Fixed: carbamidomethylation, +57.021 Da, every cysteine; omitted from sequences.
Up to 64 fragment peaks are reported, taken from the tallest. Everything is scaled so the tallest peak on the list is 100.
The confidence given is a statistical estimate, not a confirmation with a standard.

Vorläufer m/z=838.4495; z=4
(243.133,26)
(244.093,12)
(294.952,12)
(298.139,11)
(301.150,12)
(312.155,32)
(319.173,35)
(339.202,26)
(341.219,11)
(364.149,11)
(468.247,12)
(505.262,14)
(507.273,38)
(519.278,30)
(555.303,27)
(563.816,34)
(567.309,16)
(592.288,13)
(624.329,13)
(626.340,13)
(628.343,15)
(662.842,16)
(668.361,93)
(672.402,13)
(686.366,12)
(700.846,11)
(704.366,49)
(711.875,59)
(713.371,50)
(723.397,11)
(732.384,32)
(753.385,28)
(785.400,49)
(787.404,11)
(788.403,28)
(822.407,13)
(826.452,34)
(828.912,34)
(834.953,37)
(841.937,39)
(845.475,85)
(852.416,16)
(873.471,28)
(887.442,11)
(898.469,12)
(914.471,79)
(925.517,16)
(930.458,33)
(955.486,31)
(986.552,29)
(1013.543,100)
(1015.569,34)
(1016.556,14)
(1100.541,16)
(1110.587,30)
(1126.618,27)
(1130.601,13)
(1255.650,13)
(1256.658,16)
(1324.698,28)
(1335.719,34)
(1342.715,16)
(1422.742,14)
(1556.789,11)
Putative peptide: not identified
Observed mass: 3349.769 Da

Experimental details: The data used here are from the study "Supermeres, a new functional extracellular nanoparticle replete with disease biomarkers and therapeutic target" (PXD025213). Biological source: Homo sapiens. Proteolytic enzyme: trypsin. MS instrument: Q Exactive Plus | fragmentation: HCD.